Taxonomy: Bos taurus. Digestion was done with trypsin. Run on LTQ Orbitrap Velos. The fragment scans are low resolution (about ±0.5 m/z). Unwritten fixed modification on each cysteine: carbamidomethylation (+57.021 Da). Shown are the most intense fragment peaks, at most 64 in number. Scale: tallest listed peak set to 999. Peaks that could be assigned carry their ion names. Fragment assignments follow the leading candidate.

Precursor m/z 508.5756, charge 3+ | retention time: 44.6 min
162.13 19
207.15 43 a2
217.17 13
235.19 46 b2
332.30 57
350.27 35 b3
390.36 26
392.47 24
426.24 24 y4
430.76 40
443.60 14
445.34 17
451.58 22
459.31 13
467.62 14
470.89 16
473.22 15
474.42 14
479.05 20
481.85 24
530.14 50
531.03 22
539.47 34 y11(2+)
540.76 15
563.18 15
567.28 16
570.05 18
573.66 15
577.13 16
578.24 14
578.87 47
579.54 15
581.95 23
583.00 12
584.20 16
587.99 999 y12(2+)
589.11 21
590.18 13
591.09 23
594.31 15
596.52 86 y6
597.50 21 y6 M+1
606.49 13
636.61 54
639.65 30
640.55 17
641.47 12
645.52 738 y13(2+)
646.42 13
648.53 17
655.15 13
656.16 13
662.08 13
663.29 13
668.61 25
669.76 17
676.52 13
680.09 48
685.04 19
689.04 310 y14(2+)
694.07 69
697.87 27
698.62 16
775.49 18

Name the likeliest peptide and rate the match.
FSDPSGSSYVAAAHK, probability 99%

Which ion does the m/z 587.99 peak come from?
The ion observed at m/z 587.99 is y12(2+). It represents the last 12 residues (PSGSSYVAAAHK), charge 2+.